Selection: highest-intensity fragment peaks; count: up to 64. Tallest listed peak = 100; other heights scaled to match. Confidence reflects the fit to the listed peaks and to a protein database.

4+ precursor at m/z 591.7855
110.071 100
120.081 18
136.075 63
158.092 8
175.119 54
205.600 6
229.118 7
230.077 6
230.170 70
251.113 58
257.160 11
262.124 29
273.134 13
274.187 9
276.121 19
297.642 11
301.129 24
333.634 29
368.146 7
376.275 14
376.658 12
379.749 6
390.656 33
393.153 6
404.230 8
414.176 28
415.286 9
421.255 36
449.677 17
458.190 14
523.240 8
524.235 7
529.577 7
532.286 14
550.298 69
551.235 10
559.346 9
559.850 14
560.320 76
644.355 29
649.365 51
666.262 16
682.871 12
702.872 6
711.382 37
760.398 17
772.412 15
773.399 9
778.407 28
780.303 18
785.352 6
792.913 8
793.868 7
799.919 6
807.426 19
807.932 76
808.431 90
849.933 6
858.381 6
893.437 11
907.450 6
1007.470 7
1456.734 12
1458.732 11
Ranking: {"[Acetyl]-AHYHDNYGK[TMT6plex]NDEVEFVR": "99%"}
Modified residues: acetylation on the N-terminus and a TMT 6/10/11-plex tag on K9
Molecular formula: C102[13C]4H151N28[15N]O33
Calculated monoisotopic mass: 2363.1134 Da
Mass error: -0.2 ppm
Backbone bonds with an ion: 15 of 16
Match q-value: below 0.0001
Residues the ladder does not order: A1-H2
Ions assigned: 110.071 = imm H, 230.170 = whole tag, 550.298 = y4, 136.075 = imm Y, 251.113 = b2, 175.119 = y1, 649.365 = y5, 711.382 = y10²⁺, 421.255 = y3, 390.656 = b6²⁺, 644.355 = internal GK[TMT6plex]ND, 333.634 = b5²⁺, 414.176 = b3, 778.407 = y6, 301.129 = internal HY, 276.121 = b4²⁺, 780.303 = b6, 120.081 = imm F, 760.398 = y6-H2O, 666.262 = b5, 458.190 = internal NDEV, 532.286 = y4-H2O, 273.134 = internal HY-CO, 682.871 = y9²⁺, 893.437 = y7, 257.160 = y2-NH3, 551.235 = b4, 274.187 = y2, 415.286 = internal GK[TMT6plex], 158.092 = y1-NH3, 792.913 = y11²⁺, 523.240 = a4, 404.230 = y3-NH3, 1007.470 = y8, 229.118 = internal EV, 529.577 = b11³⁺, 793.868 = b11²⁺, 702.872 = y10-NH3²⁺, 785.352 = b11-NH3²⁺, 858.381 = b12²⁺, 230.077 = internal DN, 849.933 = y12²⁺, 907.450 = y13²⁺

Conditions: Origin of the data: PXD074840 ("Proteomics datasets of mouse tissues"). The sample analysed here came from Mus musculus. The digestion used trypsin. The peptide ions were fragmented by HCD; the mass spectrometer was Orbitrap Exploris 240.